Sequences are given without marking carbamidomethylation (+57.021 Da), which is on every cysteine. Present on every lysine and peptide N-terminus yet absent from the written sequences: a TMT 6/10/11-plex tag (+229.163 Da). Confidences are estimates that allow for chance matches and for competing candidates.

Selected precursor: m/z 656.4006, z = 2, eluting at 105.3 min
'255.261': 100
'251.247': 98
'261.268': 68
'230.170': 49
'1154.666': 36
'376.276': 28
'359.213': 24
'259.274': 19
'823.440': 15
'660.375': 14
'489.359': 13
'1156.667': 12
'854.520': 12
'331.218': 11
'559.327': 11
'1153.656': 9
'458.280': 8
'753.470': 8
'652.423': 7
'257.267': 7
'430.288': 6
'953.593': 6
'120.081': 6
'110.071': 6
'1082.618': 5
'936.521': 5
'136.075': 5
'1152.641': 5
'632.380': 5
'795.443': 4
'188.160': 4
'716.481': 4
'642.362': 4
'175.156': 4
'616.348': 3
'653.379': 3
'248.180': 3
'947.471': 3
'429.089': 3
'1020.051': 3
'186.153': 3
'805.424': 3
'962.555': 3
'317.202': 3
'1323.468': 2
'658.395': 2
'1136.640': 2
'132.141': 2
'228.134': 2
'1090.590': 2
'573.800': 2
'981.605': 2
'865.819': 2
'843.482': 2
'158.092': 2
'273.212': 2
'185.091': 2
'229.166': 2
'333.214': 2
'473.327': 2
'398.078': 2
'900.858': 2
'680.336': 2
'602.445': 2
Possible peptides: {"EVTTYLK": 0.99}
Molecular formula: C55[13C]8H104N10[15N]2O17 | Mass error: +1.1 ppm | Protein match: OTU domain-containing protein (MGAL_10B038382, A0A8B6DLX0) | Position in protein: 154-160 | Neutral mass: 1310.787 Da
Peaks accounted for: tag ion at 230.17; y1 at 376.28; b1 at 359.21; b5 at 823.44; b4 at 660.38; y2 at 489.36; y5 at 854.52; a1 at 331.22; b3 at 559.33; b2 at 458.28; y4 at 753.47; y3 at 652.42; a2 at 430.29; y6 at 953.59; b6 at 936.52; imm Y at 136.08; a4 at 632.38; a5 at 795.44; b4-H2O at 642.36; b5-H2O at 805.42

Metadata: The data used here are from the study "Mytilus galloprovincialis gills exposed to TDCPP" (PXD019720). Species: Mytilus galloprovincialis. Sample conditions: run type: fraction series; material: gills; mixed conditions: control, solvent control (acetone) and TDCPP 10 µg/L at 7 and 28 days; extract: high pH reversed-phase peptide fraction; fraction: fraction 5. Enzyme: trypsin. The instrument used was LTQ Orbitrap Elite.